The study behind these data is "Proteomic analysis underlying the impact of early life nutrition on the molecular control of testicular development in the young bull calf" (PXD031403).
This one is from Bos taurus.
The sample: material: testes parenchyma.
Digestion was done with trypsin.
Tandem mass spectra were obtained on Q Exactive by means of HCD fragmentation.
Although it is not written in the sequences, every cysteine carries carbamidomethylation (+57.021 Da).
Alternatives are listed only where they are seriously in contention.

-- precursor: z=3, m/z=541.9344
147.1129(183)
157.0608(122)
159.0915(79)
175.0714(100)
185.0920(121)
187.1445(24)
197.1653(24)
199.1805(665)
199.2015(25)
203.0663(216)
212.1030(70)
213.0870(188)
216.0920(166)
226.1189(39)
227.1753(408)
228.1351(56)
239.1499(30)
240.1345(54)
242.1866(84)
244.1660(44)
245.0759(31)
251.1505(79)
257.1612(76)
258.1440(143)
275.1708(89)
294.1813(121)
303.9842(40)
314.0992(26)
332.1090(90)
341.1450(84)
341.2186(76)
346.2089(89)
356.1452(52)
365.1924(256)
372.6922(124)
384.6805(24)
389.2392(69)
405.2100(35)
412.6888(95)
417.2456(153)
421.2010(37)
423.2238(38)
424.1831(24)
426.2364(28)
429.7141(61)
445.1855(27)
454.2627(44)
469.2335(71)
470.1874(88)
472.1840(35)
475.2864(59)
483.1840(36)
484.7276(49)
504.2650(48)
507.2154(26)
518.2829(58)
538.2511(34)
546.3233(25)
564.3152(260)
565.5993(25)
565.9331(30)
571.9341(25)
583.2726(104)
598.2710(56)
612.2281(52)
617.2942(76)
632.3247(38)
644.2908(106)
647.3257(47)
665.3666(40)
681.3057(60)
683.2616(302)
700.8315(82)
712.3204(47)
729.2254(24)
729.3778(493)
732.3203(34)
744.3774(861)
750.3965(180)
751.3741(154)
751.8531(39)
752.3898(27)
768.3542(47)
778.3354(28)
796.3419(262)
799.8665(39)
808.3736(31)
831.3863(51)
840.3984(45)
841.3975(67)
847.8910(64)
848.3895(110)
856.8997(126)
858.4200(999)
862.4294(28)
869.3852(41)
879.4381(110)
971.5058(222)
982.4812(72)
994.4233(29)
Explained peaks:
* 147.1129 = y1
* 258.1440 = y2-H2O
* 365.1924 = y6++
* 389.2392 = y3
* 483.1840 = b4
* 504.2650 = y4
* 612.2281 = b5
* 632.3247 = y5
* 683.2616 = b6
* 729.3778 = y6
* 768.3542 = a7
* 778.3354 = b7-H2O
* 796.3419 = b7
Best candidate: DTHEEALVPQDIEK (0.99)
Formula: C69H110N18O27; Monoisotopic mass: 1622.7788 Da; Mass error: +1.6 ppm; Explained intensity: 18%; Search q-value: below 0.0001; Protein: Niban apoptosis regulator 1 (NIBAN1, F1N2F1); Location: 839-852; Taxon: Bos taurus; Precursor neutral mass: 1622.781 Da; Residues whose order the peaks leave open: D1-E4, I12-E13
Another precursor seems to contribute: SDEWFAAQK (2+), giving b2 203.0663, y2 275.1708, b3 332.1090, y3 346.2089, y4 417.2456, y5 564.3152, y6 750.3965, y7 879.4381